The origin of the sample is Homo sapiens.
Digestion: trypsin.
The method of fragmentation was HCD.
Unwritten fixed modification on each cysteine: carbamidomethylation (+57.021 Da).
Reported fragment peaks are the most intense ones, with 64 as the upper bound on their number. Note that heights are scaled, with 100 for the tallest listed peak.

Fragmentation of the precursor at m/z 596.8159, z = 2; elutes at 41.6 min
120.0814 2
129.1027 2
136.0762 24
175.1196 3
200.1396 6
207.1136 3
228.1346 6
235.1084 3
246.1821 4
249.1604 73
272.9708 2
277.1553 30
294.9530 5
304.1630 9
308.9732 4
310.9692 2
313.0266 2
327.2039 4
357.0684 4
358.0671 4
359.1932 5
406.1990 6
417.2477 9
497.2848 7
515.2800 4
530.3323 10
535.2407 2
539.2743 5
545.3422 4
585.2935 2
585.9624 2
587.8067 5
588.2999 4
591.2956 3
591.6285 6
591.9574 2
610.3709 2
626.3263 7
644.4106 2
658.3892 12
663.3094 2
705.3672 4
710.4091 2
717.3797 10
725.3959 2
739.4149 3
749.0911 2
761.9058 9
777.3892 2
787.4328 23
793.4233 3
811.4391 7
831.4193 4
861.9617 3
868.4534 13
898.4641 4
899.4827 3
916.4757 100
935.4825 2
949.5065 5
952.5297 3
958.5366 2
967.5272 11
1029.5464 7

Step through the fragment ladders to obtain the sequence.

A precursor at m/z 596.8159 with charge 2+ means a neutral mass of 1191.617 Da.

y series, C-terminal residue first, counted from water plus a proton (19.018):
y1 175.1196: +156.1018 = R
y2 304.1630: +129.0434 = maybe E
y3 417.2477: +113.0847 = L/I
y4 530.3323: +113.0846 = L/I
y5 658.3892: +128.0569 = Q
y6 787.4328: +129.0436 = E
y7 916.4757: +129.0429 = E
From the end of the y ladder to the whole peptide (MH+): 276.15 = a gap consistent with L/I + Y

The b ions, taken from the N-terminus, build up from a proton (1.007):
b2 277.1553: +276.1480 = a gap consistent with L/I + Y
b3 406.1990: +129.0437 = E
b4 535.2407: +129.0417 = E

Reading, N- to C-terminus: (276.1480 Da)EEQLL(129.0434 Da)R (unresolved stretches are given as masses). L stands for leucine or isoleucine, which have the same mass.

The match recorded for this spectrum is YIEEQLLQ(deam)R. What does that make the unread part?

Gap 276.1480 -> YI (276.147)
Gap 129.0434 -> Q(deam) (129.043)
Calculated mass 1191.614 Da; observed 1191.617 Da.

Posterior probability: 0.99
Peak labels:
  175.1196 y1
  304.1630 y2
  417.2477 y3
  530.3323 y4
  658.3892 y5
  787.4328 y6
  916.4757 y7
  515.2800 y8++
  277.1553 b2
  406.1990 b3
  535.2407 b4
  898.4641 y7-H2O
  249.1604 a2
  587.8067 prec-H2O++
  588.2999 prec-NH3++
  136.0762 immonium Y